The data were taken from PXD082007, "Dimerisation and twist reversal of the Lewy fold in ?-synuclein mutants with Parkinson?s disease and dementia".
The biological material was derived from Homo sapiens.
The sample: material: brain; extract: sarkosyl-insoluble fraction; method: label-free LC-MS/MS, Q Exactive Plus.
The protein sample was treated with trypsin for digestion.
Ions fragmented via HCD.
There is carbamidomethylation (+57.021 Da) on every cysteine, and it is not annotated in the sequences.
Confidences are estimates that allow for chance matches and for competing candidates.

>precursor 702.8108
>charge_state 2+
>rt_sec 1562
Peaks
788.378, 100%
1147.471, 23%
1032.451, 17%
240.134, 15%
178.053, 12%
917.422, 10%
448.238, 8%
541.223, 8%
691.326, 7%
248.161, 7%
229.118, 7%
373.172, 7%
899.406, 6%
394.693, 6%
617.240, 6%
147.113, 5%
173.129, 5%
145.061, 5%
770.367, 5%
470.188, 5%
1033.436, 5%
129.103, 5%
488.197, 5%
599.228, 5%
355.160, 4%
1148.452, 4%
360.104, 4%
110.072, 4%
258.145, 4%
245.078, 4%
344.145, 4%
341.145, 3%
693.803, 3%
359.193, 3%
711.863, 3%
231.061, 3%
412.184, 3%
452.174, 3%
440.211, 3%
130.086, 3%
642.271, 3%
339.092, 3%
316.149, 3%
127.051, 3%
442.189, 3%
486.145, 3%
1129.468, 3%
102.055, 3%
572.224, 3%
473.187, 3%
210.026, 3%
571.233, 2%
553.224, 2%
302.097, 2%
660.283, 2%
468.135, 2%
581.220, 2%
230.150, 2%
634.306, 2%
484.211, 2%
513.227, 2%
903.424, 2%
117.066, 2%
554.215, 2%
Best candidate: GSLDDEPGGEAETK
Confidence: 0.99
Competing matches: none
Molecular formula: C56H89N15O27 | Explained intensity: 81% | Bonds covered: 10 of 13 | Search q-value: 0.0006 | From protein: Elongation factor Ts, mitochondrial (TSFM, P43897) | Position in protein: 269-282 | Species: Homo sapiens | Measured neutral mass: 1403.607 Da | Peptide ends: one end was not made by the enzyme
Fragment annotation:
mz,ion
147.113,y1
248.161,y2
448.238,y4
634.306,y6
691.326,y7
788.378,y8
394.693,y8²⁺
917.422,y9
1032.451,y10
1147.471,y11
145.061,b2
258.145,b3
373.172,b4
488.197,b5
617.240,b6
129.103,y1-H2O
130.086,y1-NH3
359.193,y3-H2O
770.367,y8-H2O
899.406,y9-H2O
1129.468,y11-H2O
127.051,b2-H2O
240.134,b3-H2O
355.160,b4-H2O
470.188,b5-H2O
599.228,b6-H2O
117.066,a2
230.150,a3
693.803,p-H2O²⁺
229.118,internal-LD
231.061,internal-DD
245.078,internal-DE
316.149,internal-SLD
341.145,internal-EPGG
344.145,internal-LDD
360.104,internal-DDE
412.184,internal-PGGEA
473.187,internal-LDDE
541.223,internal-PGGEAE
102.055,immonium E